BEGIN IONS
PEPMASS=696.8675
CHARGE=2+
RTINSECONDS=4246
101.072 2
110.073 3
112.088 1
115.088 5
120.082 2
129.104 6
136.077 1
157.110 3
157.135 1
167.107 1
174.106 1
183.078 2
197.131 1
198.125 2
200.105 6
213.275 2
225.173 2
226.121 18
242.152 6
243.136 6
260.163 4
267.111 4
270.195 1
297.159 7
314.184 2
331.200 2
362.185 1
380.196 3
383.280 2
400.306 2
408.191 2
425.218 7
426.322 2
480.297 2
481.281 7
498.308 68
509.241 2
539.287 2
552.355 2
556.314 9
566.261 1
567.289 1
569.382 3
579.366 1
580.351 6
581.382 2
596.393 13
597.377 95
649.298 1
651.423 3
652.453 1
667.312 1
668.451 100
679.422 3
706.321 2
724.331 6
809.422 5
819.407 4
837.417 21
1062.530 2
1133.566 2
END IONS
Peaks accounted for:
  260.163 y2 +QL
  331.200 y3 +A
  556.314 y5 +PQ
  267.111 b2 +HE
  380.196 b3 +I
  509.241 b4 +E
  566.261 b5 +G
  667.312 b6 +T
  724.331 b7 +G
  837.417 b8 +L
  1062.530 b10 +PQ
  1133.566 b11 +A
  567.289 b11^2
  242.152 y2-H2O
  243.136 y2-NH3
  539.287 y5-NH3
  362.185 b3-H2O
  649.298 b6-H2O
  706.321 b7-H2O
  819.407 b8-H2O
  809.422 a8
  101.072 imm. Q
  110.073 imm. H
Proposed sequence: HEIEGTGLPQAQL (0.99)
Modifications: none; Molecular formula: C60H97N17O21; Mass error: +11.4 ppm; Matched intensity: 19%; Cleavages seen: 9 of 12; Source protein: Protein Niban 2 (NIBAN2, Q96TA1); Protein positions: 46-58; Precursor neutral mass: 1391.720 Da

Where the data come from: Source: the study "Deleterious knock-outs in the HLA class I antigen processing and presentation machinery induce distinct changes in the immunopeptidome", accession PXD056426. The sample under study is from Homo sapiens. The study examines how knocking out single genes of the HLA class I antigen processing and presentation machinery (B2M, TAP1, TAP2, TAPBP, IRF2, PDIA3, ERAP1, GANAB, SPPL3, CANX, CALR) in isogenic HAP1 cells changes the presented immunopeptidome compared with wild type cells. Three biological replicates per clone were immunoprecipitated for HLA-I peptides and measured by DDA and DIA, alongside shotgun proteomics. Sample conditions: strain: HAP1; material: cultured cells; extract: HLA class I immunopeptides (W6/32 immunoprecipitation). Digestion: none; peptides measured without protease treatment. Note that the data were acquired on Q Exactive HF with HCD fragmentation.